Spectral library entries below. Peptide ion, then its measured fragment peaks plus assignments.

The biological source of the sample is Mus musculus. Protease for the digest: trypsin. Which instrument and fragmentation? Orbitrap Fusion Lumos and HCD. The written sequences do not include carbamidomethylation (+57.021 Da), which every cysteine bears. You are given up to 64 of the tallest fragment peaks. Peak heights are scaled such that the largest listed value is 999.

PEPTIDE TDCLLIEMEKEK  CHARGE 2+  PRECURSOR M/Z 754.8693
125.0926 ; intensité 141
129.1021 ; intensité 291 (y1-H2O)
133.0432 ; intensité 295 (Imm-C(cam))
140.4657 ; intensité 114
142.9773 ; intensité 123
178.2609 ; intensité 700
207.1064 ; intensité 125
210.0251 ; intensité 216
216.0970 ; intensité 142
217.0814 ; intensité 233 (b2)
225.4219 ; intensité 154
286.1061 ; intensité 164
308.1948 ; intensité 865
377.1139 ; intensité 588 (b3)
399.1884 ; intensité 245
470.0886 ; intensité 184
490.1980 ; intensité 340 (b4)
603.2876 ; intensité 189 (b5)
646.8321 ; intensité 299 (y10^2+)
664.3428 ; intensité 188 (y5)
681.2645 ; intensité 273
696.2701 ; intensité 400
711.2766 ; intensité 180
732.8603 ; intensité 283
745.8438 ; intensité 272
793.3782 ; intensité 572 (y6)
906.4593 ; intensité 999 (y7)
1019.5516 ; intensité 943 (y8)
1046.3165 ; intensité 177
1132.6118 ; intensité 304 (y9)
Certainty: near certain, 99%

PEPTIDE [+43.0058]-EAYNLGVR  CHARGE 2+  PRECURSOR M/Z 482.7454
120.0810 ; intensité 67
129.1023 ; intensité 42
136.0639 ; intensité 27
136.0757 ; intensité 408 (Imm-Y)
145.0486 ; intensité 23
145.0608 ; intensité 300 (a1)
147.1128 ; intensité 23
155.0817 ; intensité 29
158.0917 ; intensité 24 (y1-NH3)
173.0557 ; intensité 795 (b1)
173.0919 ; intensité 53
175.1190 ; intensité 227 (y1)
178.2554 ; intensité 24
178.2708 ; intensité 30
181.0604 ; intensité 20
183.0762 ; intensité 34
199.0711 ; intensité 19
201.0869 ; intensité 44
201.1224 ; intensité 25
207.1129 ; intensité 44 (internal AY-CO)
210.0252 ; intensité 50
214.1182 ; intensité 20
221.1282 ; intensité 70
228.1345 ; intensité 27 (internal NL)
233.0923 ; intensité 21
235.1088 ; intensité 23 (internal AY)
241.9974 ; intensité 25
243.9932 ; intensité 41
244.0927 ; intensité 310 (b2)
261.0872 ; intensité 19
272.1855 ; intensité 71
274.1872 ; intensité 57 (y2)
278.1129 ; intensité 103 (internal YN)
285.1558 ; intensité 20 (internal NLG)
314.1833 ; intensité 34 (y3-NH3)
331.2083 ; intensité 432 (y3)
349.1510 ; intensité 52 (internal AYN)
352.6908 ; intensité 63 (y6-NH3^2+)
362.1341 ; intensité 21
390.1339 ; intensité 19
407.1572 ; intensité 40 (b3)
427.2653 ; intensité 22 (y4-NH3)
433.7302 ; intensité 20
443.7301 ; intensité 21
444.2930 ; intensité 294 (y4)
454.2784 ; intensité 23
460.1836 ; intensité 28
486.2569 ; intensité 26
493.7981 ; intensité 29
541.3088 ; intensité 148 (y5-NH3)
558.3354 ; intensité 607 (y5)
569.3030 ; intensité 49
573.2653 ; intensité 26
589.3282 ; intensité 26
590.3292 ; intensité 50
594.3291 ; intensité 21
704.3715 ; intensité 96 (y6-NH3)
715.3231 ; intensité 71
721.3992 ; intensité 624 (y6)
721.5464 ; intensité 20
732.3689 ; intensité 31
775.4271 ; intensité 67
792.4359 ; intensité 999 (y7)
803.4014 ; intensité 20
Certainty: very likely, 90%

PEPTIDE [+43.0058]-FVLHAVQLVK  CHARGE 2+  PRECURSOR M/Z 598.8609
120.0803 ; intensité 272 (Imm-F)
124.3936 ; intensité 110
129.1020 ; intensité 207 (y1-H2O)
130.0862 ; intensité 155 (y1-NH3)
132.7762 ; intensité 117
147.1127 ; intensité 250 (y1)
163.0863 ; intensité 282 (a1)
164.9232 ; intensité 141
166.7983 ; intensité 158
178.2598 ; intensité 731
191.0813 ; intensité 730 (b1)
202.2907 ; intensité 147
246.1809 ; intensité 157 (y2)
247.1437 ; intensité 270
248.1026 ; intensité 305
258.6816 ; intensité 168
290.1502 ; intensité 393 (b2)
294.1818 ; intensité 267
305.1242 ; intensité 999
305.1616 ; intensité 189
346.1838 ; intensité 436
385.7907 ; intensité 159
397.7475 ; intensité 352 (y7^2+)
403.2338 ; intensité 161 (b3)
404.1943 ; intensité 295
454.2891 ; intensité 176 (y8^2+)
548.2429 ; intensité 337
549.3139 ; intensité 176
555.3353 ; intensité 719
556.3475 ; intensité 249
577.3595 ; intensité 648
586.3956 ; intensité 180 (y5)
590.3663 ; intensité 226
657.4248 ; intensité 431 (y6)
695.3059 ; intensité 671
710.3989 ; intensité 186 (b6)
794.3522 ; intensité 819
795.4918 ; intensité 370
838.4586 ; intensité 267 (b7)
907.5670 ; intensité 459 (y8)
950.4622 ; intensité 174
Certainty: very likely, 90%

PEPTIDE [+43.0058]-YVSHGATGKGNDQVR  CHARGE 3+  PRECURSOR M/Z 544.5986
129.1022 ; intensité 224
136.0757 ; intensité 234 (Imm-Y)
147.1124 ; intensité 98
156.0769 ; intensité 87
175.1205 ; intensité 175 (y1)
178.2659 ; intensité 131
179.0813 ; intensité 381 (a1)
186.1244 ; intensité 89 (internal GK)
187.1436 ; intensité 52
203.1030 ; intensité 59
207.0762 ; intensité 393 (b1)
225.0993 ; intensité 146 (internal SH)
235.1437 ; intensité 200
239.1133 ; intensité 51
240.0985 ; intensité 104
260.1964 ; intensité 166
263.1368 ; intensité 65
269.1615 ; intensité 56
274.1872 ; intensité 116 (y2)
284.1978 ; intensité 210
286.1401 ; intensité 52
306.1466 ; intensité 116 (b2)
353.1825 ; intensité 65
373.2799 ; intensité 59
374.2843 ; intensité 98
398.2847 ; intensité 99
402.2450 ; intensité 145 (y3)
413.8782 ; intensité 191 (y12^3+)
442.8889 ; intensité 305 (y13^3+)
475.9135 ; intensité 124 (y14^3+)
488.2548 ; intensité 49
504.2797 ; intensité 66
517.2728 ; intensité 49 (y4)
523.2745 ; intensité 78 (y10^2+)
524.5923 ; intensité 49
527.2706 ; intensité 82
530.2662 ; intensité 519
535.7832 ; intensité 675
538.9260 ; intensité 165 (precursor-NH3^3+)
542.7758 ; intensité 48 (y11-H2O^2+)
551.7833 ; intensité 430 (y11^2+)
560.2787 ; intensité 127
601.2933 ; intensité 50
618.3257 ; intensité 129
620.3126 ; intensité 451 (y12^2+)
631.3123 ; intensité 123 (y5)
637.3074 ; intensité 113
654.8223 ; intensité 65 (y13-H2O^2+)
655.3265 ; intensité 72 (y13-H2O^2+ isotope)
663.8279 ; intensité 999 (y13^2+)
673.4199 ; intensité 144
688.3365 ; intensité 628 (y6)
704.3575 ; intensité 57 (y14-H2O^2+)
713.3621 ; intensité 302 (y14^2+)
719.3707 ; intensité 254
786.5085 ; intensité 71
789.3807 ; intensité 73
816.4093 ; intensité 79
832.4510 ; intensité 194
873.4580 ; intensité 93 (y8)
887.5559 ; intensité 184
915.3274 ; intensité 51
974.5020 ; intensité 65 (y9)
1102.5596 ; intensité 140 (y11)
Certainty: very likely, 90%